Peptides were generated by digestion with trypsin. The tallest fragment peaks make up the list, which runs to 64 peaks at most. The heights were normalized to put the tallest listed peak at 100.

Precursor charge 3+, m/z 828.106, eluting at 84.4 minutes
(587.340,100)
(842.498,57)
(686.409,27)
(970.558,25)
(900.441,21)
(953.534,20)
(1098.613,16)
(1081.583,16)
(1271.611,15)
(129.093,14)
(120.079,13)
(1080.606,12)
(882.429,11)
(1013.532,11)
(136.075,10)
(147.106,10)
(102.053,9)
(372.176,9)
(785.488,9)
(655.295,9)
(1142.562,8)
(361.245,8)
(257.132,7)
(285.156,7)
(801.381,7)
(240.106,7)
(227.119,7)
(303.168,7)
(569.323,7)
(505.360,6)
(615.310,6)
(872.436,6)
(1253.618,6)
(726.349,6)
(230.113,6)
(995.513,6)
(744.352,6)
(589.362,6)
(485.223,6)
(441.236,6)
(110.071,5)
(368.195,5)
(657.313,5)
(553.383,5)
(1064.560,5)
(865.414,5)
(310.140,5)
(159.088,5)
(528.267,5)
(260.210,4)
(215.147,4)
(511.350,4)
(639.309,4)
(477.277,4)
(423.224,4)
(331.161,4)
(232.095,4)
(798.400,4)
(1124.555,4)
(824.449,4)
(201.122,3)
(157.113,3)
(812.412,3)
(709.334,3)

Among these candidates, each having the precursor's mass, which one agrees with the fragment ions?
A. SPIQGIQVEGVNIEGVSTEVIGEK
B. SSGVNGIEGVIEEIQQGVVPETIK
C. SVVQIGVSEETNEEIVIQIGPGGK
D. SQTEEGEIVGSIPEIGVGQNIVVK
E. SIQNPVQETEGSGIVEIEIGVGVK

It's B: SSGVNGIEGVIEEIQQGVVPETIK. Count the b and y ions that match: 0 for A, 15 for B, 1 for C, 0 for D and 1 for E.

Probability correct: 99%
Labelled peaks: 361.245 [y3] | 587.340 [y5] | 686.409 [y6] | 842.498 [y8] | 970.558 [y9] | 1098.613 [y10] | 232.095 [b3] | 331.161 [b4] | 615.310 [b7] | 744.352 [b8] | 801.381 [b9] | 900.441 [b10] | 1013.532 [b11] | 1142.562 [b12] | 1271.611 [b13] | 953.534 [y9-NH3] | 1080.606 [y10-H2O] | 1081.583 [y10-NH3] | 726.349 [b8-H2O] | 882.429 [b10-H2O] | 995.513 [b11-H2O] | 1124.555 [b12-H2O] | 303.168 [a4] | 285.156 [int NGI] | 372.176 [int IEE] | 441.236 [int PETI]